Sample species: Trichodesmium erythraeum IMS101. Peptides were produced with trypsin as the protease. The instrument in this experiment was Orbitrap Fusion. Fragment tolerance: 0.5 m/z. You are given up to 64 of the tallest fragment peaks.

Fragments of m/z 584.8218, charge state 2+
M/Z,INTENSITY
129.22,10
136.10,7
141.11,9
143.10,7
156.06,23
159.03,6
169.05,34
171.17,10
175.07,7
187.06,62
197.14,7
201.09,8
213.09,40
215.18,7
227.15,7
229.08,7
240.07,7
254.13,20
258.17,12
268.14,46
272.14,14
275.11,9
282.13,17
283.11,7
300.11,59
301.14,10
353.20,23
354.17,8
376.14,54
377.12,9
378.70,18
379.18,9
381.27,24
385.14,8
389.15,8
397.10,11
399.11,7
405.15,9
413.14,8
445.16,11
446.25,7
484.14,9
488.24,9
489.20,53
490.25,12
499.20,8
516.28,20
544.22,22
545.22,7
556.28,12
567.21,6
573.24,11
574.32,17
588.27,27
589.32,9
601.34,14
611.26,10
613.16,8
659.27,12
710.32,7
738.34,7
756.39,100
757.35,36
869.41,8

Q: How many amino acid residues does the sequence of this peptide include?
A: It has 11 residues.

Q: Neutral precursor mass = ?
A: 1167.629 Da; that is (m/z − 1.00728) times 2.

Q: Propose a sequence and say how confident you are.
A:
- EGLIPAVLYGH	very strong, 99%

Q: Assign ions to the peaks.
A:
  136.10 Y immonium
  156.06 y1
  159.03 a2
  169.05 b2-H2O
  187.06 b2
  213.09 y2
  272.14 a3
  282.13 b3-H2O
  300.11 b3
  376.14 y3
  377.12 y3+i
  378.70 y7²⁺
  385.14 a4
  413.14 b4
  489.20 y4
  490.25 y4+i
  588.27 y5
  589.32 y5+i
  659.27 y6
  738.34 y7-H2O
  756.39 y7
  757.35 y7+i
  869.41 y8

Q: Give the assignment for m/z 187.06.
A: The peak at m/z 187.06 belongs to b2, i.e. the first 2 residues (EG), charge 1+.

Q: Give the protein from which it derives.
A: LSU ribosomal protein L25P (Tery_3283, Q10ZC9), residues 22 to 32.